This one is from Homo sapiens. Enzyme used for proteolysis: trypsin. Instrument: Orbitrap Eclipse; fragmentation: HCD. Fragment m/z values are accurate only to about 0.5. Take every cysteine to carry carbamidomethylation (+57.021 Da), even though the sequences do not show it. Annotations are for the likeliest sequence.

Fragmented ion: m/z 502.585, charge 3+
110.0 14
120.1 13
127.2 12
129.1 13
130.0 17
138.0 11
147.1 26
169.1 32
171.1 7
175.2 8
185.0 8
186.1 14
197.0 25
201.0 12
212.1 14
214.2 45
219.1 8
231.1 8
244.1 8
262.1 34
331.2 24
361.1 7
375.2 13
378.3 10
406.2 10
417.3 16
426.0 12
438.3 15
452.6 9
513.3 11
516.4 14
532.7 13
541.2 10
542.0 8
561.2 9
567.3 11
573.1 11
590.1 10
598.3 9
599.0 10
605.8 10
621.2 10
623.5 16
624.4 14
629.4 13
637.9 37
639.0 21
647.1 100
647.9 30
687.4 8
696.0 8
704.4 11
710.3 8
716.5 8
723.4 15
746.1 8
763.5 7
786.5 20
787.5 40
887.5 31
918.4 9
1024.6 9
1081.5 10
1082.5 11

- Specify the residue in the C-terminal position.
  K, lysine.

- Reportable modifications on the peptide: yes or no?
  None.

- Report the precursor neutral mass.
  By the relation M = (m/z − 1.00728) × 3, M is 1504.733 Da.

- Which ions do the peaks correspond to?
  147.1 y1
262.1 y2
375.2 y3
623.5 y5
786.5 y6
887.5 y7
1024.6 y8
1081.5 y9
541.2 y9++
598.3 y10++
647.1 y11++
214.2 b2
244.1 y2-H2O
637.9 y11-H2O++
186.1 a2
110.0 H immonium
120.1 F immonium

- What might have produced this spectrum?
  VNPNGHTYTFIDK 0.99

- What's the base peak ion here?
  The peak at m/z 647.1 is assigned to y11++, which represents the last 11 residues (PNGHTYTFIDK), charge 2+.

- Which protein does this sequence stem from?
  Melanoma-associated antigen B2 (MAGEB2, O15479), residues 171 to 183.

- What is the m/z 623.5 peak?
  m/z 623.5 is assigned as y5, that is, the last 5 residues (TFIDK), charge 1+.